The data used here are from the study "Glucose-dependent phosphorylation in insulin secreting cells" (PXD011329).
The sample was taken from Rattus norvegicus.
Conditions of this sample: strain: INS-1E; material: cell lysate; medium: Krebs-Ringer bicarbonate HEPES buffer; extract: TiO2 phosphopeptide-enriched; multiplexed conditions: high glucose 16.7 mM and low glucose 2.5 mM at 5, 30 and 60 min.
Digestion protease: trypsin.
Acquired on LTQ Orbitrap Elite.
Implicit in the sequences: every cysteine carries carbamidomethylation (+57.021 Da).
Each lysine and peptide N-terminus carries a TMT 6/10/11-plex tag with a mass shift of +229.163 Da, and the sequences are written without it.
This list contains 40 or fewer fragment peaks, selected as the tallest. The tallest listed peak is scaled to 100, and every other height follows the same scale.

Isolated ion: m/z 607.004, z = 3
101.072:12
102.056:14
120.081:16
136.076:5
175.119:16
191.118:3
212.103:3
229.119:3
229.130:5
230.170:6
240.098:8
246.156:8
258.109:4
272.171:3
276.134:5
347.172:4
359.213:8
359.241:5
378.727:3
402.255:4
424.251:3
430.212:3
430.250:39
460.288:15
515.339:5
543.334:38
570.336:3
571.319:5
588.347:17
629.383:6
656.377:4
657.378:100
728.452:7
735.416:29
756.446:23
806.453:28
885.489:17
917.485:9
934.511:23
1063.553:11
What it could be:
- EAINVEQAFQTIAR (99%)
Modified residues: only the fixed ones
Molecular formula: C77[13C]4H132N21[15N]O25
Intensity explained: 95%
Bonds covered: 13 of 13
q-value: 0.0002
Measured neutral mass: 1817.990 Da
Assigned peaks: 175.119 [y1] | 246.156 [y2] | 359.241 [y3] | 460.288 [y4] | 588.347 [y5] | 735.416 [y6] | 806.453 [y7] | 934.511 [y8] | 1063.553 [y9] | 359.213 [b1] | 430.250 [b2] | 543.334 [b3] | 657.378 [b4] | 756.446 [b5] | 885.489 [b6] | 229.130 [y2-NH3] | 570.336 [y5-H2O] | 571.319 [y5-NH3] | 917.485 [y8-NH3] | 402.255 [a2] | 515.339 [a3] | 629.383 [a4] | 728.452 [a5] | 229.119 [int. VE] | 240.098 [int. EQ-H2O] | 258.109 [int. EQ] | 276.134 [int. FQ] | 347.172 [int. QAF] | 101.072 [imm(Q)] | 102.056 [imm(E)] | 120.081 [imm(F)] | 230.170 [whole tag]